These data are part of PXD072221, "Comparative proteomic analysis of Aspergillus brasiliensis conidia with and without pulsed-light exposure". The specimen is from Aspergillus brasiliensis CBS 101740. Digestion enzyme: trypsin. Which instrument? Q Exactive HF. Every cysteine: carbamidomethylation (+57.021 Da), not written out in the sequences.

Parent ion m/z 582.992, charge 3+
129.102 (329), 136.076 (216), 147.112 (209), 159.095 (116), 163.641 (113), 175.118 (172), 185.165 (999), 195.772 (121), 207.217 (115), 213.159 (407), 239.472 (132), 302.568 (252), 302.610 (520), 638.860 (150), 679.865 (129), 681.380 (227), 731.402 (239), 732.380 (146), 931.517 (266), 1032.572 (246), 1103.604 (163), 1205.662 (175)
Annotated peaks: 147.112 (y1); 731.402 (y6); 931.517 (y8); 1032.572 (y9); 1103.604 (y10); 732.380 (y14++); 213.159 (b2); 129.102 (y1-H2O); 679.865 (y13-H2O++); 185.165 (a2)
Interpretation: VIASTATATSLEEAVRK [fairly high]
Mods: none | Theoretical neutral mass: 1745.9523 Da | Matched intensity: 58% | Bond coverage: 7 of 16 | Source protein: ATP-grasp domain-containing protein (ASPBRDRAFT_209585, A0A1L9UC21) | Location: 389-405 | Organism: Aspergillus brasiliensis | Residues whose order the peaks leave open: V1-I2, S4-T7, S10-L11, E12-R16